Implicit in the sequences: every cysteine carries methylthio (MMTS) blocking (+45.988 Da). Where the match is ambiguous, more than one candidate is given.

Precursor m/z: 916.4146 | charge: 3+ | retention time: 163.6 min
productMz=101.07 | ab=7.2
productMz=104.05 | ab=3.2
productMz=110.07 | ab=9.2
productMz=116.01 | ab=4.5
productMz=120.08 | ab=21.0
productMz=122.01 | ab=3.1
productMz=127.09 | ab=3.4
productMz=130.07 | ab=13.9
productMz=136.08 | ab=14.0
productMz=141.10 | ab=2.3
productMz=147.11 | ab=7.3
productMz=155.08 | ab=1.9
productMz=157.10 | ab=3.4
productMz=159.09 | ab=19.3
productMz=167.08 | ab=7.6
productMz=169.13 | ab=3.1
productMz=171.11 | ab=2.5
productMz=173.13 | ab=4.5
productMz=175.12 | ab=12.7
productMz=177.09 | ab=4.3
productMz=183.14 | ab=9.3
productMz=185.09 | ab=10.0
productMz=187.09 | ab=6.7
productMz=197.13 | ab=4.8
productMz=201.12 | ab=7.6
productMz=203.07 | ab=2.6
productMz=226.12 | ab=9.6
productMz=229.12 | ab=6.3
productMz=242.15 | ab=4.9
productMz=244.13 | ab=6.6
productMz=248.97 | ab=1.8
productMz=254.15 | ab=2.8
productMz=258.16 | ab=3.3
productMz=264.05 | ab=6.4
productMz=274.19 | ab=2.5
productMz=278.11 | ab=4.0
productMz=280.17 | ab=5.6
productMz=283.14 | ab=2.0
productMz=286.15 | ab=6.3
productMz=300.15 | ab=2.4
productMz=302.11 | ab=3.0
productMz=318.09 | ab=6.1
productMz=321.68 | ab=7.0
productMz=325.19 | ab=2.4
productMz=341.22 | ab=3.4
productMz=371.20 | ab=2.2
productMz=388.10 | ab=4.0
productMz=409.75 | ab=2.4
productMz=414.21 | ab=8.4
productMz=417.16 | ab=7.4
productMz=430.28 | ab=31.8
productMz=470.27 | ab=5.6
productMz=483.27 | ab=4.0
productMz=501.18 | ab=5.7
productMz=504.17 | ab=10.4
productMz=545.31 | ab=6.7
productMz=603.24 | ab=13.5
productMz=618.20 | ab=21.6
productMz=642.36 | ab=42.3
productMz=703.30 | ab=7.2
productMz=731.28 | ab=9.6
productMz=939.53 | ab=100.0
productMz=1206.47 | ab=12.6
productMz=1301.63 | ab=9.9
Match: WDSDVPQCQDIICNVPSIPN[Deamidated]GVVR
P(correct): 90%
Close rivals: none found
PTMs: deamidation on N20
Elemental formula: C116H183N31O38S4
Theoretical neutral mass: 2746.2223 Da
Explained intensity: 66%
Bond coverage: 10 of 23
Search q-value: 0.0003
From protein: Complement factor H (CFH, A0A8V0YEL1)
Location: 199-222
Protein's organism: Gallus gallus
Residues whose order the peaks leave open: W1-D2, S3-D4, P6-I12, C13-V15, P16-I18, G21-V22
Matched peaks:
productMz=101.07 | ab=7.2 | assignment=Q immonium
productMz=104.05 | ab=3.2 | assignment=?
productMz=110.07 | ab=9.2 | assignment=?
productMz=116.01 | ab=4.5 | assignment=?
productMz=120.08 | ab=21.0 | assignment=?
productMz=122.01 | ab=3.1 | assignment=?
productMz=127.09 | ab=3.4 | assignment=?
productMz=130.07 | ab=13.9 | assignment=?
productMz=136.08 | ab=14.0 | assignment=?
productMz=141.10 | ab=2.3 | assignment=?
productMz=147.11 | ab=7.3 | assignment=?
productMz=155.08 | ab=1.9 | assignment=?
productMz=157.10 | ab=3.4 | assignment=int(GV)
productMz=159.09 | ab=19.3 | assignment=W immonium
productMz=167.08 | ab=7.6 | assignment=int(PS-H2O)
productMz=169.13 | ab=3.1 | assignment=int(VP-CO)
productMz=171.11 | ab=2.5 | assignment=?
productMz=173.13 | ab=4.5 | assignment=int(SI-CO)
productMz=175.12 | ab=12.7 | assignment=y1
productMz=177.09 | ab=4.3 | assignment=?
productMz=183.14 | ab=9.3 | assignment=?
productMz=185.09 | ab=10.0 | assignment=int(PS)
productMz=187.09 | ab=6.7 | assignment=?
productMz=197.13 | ab=4.8 | assignment=int(VP)
productMz=201.12 | ab=7.6 | assignment=int(SI)
productMz=203.07 | ab=2.6 | assignment=int(DS)
productMz=226.12 | ab=9.6 | assignment=int(PQ)
productMz=229.12 | ab=6.3 | assignment=int(DI)
productMz=242.15 | ab=4.9 | assignment=?
productMz=244.13 | ab=6.6 | assignment=?
productMz=248.97 | ab=1.8 | assignment=?
productMz=254.15 | ab=2.8 | assignment=?
productMz=258.16 | ab=3.3 | assignment=?
productMz=264.05 | ab=6.4 | assignment=int(CN)
productMz=274.19 | ab=2.5 | assignment=y2
productMz=278.11 | ab=4.0 | assignment=?
productMz=280.17 | ab=5.6 | assignment=?
productMz=283.14 | ab=2.0 | assignment=?
productMz=286.15 | ab=6.3 | assignment=?
productMz=300.15 | ab=2.4 | assignment=?
productMz=302.11 | ab=3.0 | assignment=b2
productMz=318.09 | ab=6.1 | assignment=int(DSD)
productMz=321.68 | ab=7.0 | assignment=y6^2+
productMz=325.19 | ab=2.4 | assignment=int(VPQ)
productMz=341.22 | ab=3.4 | assignment=?
productMz=371.20 | ab=2.2 | assignment=?
productMz=388.10 | ab=4.0 | assignment=?
productMz=409.75 | ab=2.4 | assignment=?
productMz=414.21 | ab=8.4 | assignment=?
productMz=417.16 | ab=7.4 | assignment=int(DSDV)
productMz=430.28 | ab=31.8 | assignment=y4
productMz=470.27 | ab=5.6 | assignment=y9^2+
productMz=483.27 | ab=4.0 | assignment=?
productMz=501.18 | ab=5.7 | assignment=?
productMz=504.17 | ab=10.4 | assignment=b4
productMz=545.31 | ab=6.7 | assignment=y5
productMz=603.24 | ab=13.5 | assignment=b5
productMz=618.20 | ab=21.6 | assignment=int(PQCQD)
productMz=642.36 | ab=42.3 | assignment=y6
productMz=703.30 | ab=7.2 | assignment=?
productMz=731.28 | ab=9.6 | assignment=int(PQCQDI)
productMz=939.53 | ab=100.0 | assignment=y9
productMz=1206.47 | ab=12.6 | assignment=?
productMz=1301.63 | ab=9.9 | assignment=y12

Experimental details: Organism of origin: Gallus gallus. Experimental condition: strain: specific-pathogen-free White Leghorn; material: spleen; time: 4 days post-infection. Proteins were cut into peptides with trypsin. Mass spectrometer: Q Exactive.